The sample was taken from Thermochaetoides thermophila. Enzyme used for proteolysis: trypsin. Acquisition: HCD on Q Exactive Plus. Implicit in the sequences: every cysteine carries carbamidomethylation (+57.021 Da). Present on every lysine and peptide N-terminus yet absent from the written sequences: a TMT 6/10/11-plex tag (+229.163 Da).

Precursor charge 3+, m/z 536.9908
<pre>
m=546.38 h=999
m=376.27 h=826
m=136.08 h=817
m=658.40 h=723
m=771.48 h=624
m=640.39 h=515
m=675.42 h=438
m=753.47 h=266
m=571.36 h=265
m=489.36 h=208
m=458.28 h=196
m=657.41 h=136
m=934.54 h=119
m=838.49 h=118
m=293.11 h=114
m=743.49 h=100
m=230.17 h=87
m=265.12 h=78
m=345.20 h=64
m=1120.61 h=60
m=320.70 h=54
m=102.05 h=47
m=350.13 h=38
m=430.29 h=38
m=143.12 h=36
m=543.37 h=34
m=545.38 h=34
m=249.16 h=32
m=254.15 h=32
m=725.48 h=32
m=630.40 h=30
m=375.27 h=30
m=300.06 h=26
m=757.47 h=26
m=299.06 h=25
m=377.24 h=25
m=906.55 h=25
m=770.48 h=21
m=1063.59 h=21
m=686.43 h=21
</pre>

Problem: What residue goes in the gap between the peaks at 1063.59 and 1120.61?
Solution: The separation is 57.02, consistent with glycine (G) at residue mass 57.02.

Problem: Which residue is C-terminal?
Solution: Lysine (K).

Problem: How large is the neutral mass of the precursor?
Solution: (m/z − 1.00728) × 3 = 1607.951 Da.

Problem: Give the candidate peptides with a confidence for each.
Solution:
  DLISLYEGIK (99%)

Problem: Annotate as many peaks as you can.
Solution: 376.27 y1+, 489.36 y2+, 546.38 y3+, 675.42 y4+, 838.49 y5+, 345.20 b1+, 458.28 b2+, 571.36 b3+, 658.40 b4+, 771.48 b5+, 934.54 b6+, 1063.59 b7+, 1120.61 b8+, 657.41 y4-H2O+, 640.39 b4-H2O+, 753.47 b5-H2O+, 430.29 a2+, 543.37 a3+, 630.40 a4+, 743.49 a5+, 906.55 a6+, 265.12 internal-YE-CO, 293.11 internal-YE, 350.13 internal-YEG, 102.05 immonium E, 136.08 immonium Y, 230.17 whole tag

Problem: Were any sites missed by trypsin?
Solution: It has none.

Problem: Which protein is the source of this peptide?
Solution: GrpE protein homolog (CTHT_0016060, G0S257, Chaetomium thermophilum), residues 181 to 190.